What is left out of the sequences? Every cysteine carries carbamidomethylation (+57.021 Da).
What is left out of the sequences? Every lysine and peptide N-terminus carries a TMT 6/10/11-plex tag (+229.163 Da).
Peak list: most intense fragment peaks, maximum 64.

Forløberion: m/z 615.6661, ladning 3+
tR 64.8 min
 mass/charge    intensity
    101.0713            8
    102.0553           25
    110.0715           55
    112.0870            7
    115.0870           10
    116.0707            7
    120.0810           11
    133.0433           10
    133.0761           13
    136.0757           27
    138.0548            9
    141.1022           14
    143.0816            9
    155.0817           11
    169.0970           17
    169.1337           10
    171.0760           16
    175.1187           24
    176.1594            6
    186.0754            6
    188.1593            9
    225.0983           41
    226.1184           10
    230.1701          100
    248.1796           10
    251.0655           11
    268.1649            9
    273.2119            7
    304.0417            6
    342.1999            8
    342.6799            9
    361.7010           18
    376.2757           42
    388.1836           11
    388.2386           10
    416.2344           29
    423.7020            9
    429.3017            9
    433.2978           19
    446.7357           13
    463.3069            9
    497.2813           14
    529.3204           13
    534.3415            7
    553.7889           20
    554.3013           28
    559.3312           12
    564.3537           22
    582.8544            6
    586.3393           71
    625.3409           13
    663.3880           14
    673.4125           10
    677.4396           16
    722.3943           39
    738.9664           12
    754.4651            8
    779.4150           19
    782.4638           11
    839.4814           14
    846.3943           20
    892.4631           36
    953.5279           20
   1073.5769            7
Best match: GEIGPVGNP(ox)GPAGPAGPR
Assignment confidence: 0.90
Precursor error: +1.1 ppm
From protein: Collagen alpha-2(I) chain (COL1A2, O46392)
Precursor neutral mass: 1843.976 Da
Residues whose order the peaks leave open: G1-E2, P5-V6, P14-P17
Peak labels:
- 175.1187: y1
- 497.2813: y5
- 554.3013: y6
- 625.3409: y7
- 722.3943: y8
- 361.7010: y8²⁺
- 779.4150: y9
- 892.4631: y10
- 446.7357: y10²⁺
- 416.2344: b2
- 529.3204: b3
- 586.3393: b4
- 782.4638: b6
- 839.4814: b7
- 953.5279: b8
- 388.2386: a2
- 754.4651: a6
- 226.1184: internal GPA
- 268.1649: internal IGP
- 102.0553: immonium E
- 112.0870: immonium R-NH3
- 230.1701: tag ion

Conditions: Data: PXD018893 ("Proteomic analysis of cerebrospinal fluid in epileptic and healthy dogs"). The sample material stems from Canis lupus familiaris. CSF proteins (35 µg) reduced, alkylated, acetone-precipitated, trypsin-digested, TMT sixplex labelled with pooled internal standard; nanoLC on 50 cm PepMap C18, 120 min gradient, Q Exactive Plus positive mode DDA Top8 with HCD. The sample: material: cerebrospinal fluid. The peptides result from digestion with trypsin. These spectra were measured on Q Exactive Plus.